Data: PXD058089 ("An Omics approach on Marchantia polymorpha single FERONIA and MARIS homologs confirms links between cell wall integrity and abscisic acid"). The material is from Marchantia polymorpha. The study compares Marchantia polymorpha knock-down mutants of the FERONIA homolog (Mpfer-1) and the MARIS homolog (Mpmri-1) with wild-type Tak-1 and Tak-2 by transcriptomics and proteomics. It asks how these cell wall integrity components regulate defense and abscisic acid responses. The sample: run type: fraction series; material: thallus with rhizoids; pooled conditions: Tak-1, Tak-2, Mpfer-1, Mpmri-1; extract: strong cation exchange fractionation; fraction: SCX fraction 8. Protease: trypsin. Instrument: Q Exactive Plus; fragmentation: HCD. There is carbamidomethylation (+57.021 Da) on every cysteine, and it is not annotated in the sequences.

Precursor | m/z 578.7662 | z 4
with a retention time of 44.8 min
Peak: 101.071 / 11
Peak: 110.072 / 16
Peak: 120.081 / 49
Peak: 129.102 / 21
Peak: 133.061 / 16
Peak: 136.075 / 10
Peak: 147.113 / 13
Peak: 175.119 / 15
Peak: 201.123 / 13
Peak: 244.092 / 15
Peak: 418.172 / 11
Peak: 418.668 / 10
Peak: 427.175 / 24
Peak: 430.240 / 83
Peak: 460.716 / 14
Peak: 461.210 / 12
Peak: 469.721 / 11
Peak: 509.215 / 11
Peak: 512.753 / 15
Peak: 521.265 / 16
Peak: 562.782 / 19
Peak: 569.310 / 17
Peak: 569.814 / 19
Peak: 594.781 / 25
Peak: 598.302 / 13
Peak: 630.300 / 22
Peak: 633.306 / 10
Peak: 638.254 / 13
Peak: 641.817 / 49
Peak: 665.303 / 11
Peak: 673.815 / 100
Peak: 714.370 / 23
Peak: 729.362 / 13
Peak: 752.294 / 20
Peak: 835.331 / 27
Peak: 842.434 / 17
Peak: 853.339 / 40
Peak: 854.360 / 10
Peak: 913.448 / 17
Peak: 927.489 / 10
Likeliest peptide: DQQHENTLSAM[Oxidation]QAQHFPTGR, firm, 99%
Cleavages seen: 11 of 19 | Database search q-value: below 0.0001
Ions assigned: 673.815 y12²⁺ | 430.240 y4 | 641.817 y12-CH4SO²⁺ | 120.081 immonium F | 853.339 b7 | 835.331 b7-H2O | 594.781 y10²⁺ | 427.175 b7²⁺ | 714.370 y6 | 630.300 y11²⁺ | 752.294 b6 | 562.782 y10-CH4SO²⁺ | 110.072 immonium H | 521.265 y9²⁺ | 175.119 y1 | 512.753 y9-NH3²⁺ | 244.092 b2 | 201.123 internal-LS | 598.302 y11-CH4SO²⁺ | 638.254 b5 | 418.172 b7-H2O²⁺ | 665.303 y12-NH3²⁺ | 101.071 immonium Q